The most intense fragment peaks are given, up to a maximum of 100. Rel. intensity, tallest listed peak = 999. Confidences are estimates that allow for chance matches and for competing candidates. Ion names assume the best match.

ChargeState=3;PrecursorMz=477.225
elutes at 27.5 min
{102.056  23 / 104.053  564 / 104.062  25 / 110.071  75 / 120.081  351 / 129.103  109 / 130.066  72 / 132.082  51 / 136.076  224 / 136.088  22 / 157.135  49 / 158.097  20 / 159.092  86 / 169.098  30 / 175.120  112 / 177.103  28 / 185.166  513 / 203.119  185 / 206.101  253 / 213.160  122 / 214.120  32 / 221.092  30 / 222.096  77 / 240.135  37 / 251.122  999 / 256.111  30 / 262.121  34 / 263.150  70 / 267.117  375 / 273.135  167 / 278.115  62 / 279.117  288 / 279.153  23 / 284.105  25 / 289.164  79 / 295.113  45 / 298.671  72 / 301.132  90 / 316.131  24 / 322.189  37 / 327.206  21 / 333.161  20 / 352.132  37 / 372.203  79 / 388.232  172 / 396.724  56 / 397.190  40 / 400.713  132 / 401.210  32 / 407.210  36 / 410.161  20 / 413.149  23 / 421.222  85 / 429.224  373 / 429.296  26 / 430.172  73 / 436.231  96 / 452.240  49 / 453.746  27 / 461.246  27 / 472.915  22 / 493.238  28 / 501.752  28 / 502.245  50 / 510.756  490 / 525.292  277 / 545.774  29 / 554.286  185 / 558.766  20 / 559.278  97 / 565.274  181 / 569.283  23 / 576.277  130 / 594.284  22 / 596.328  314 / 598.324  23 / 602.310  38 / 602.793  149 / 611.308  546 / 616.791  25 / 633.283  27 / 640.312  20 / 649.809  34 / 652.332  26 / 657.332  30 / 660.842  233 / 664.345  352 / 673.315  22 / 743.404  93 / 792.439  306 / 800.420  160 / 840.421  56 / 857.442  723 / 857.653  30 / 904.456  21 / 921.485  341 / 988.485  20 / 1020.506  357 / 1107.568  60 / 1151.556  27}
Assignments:
a2	251.122
y8	857.442
imm M	104.053
y9^2	510.756
internal-MY-CO	267.117
y8^2	429.224
y9	1020.506
imm F	120.081
y5	596.328
b2	279.117
y4	525.292
imm Y	136.076
y3	388.232
y7	800.420
y7^2	400.713
y10^2	576.277
y1	175.120
y6	743.404
y2	289.164
y6^2	372.203
imm H	110.071
y5^2	298.671
y4^2	263.150
internal-YGG	278.115
y8-NH3	840.421
y9-NH3^2	502.245
internal-MY	295.113
internal-MYG	352.132
internal-GGF	262.121
y11^2	649.809
internal-VN	214.120
internal-YG	221.092
y10	1151.556
b3	410.161
First choice: MFMYGGFAHVNR (secure)
Chemical formula: C65H92N18O15S2 | Matched intensity: 55% | Backbone bonds with an ion: 11 of 11 | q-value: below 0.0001 | Source protein: Extracellular solute-binding protein, putative (DVU_2779, Q727S6) | Residues: 104-115 | Organism: Nitratidesulfovibrio vulgaris | Order not shown by the fragments: none

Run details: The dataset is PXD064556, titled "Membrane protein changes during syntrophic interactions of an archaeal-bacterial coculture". The study's record names Nitratidesulfovibrio vulgaris str. Hildenborough and Methanococcus maripaludis S2. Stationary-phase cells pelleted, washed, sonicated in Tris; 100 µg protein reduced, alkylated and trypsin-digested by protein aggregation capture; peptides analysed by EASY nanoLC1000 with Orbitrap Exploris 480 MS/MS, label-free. Sample conditions: material: whole cells; medium: CCMA medium, anaerobic, 37 °C; time: stationary phase. The digestion used trypsin. Instrument = Orbitrap Exploris 480; fragmentation = HCD.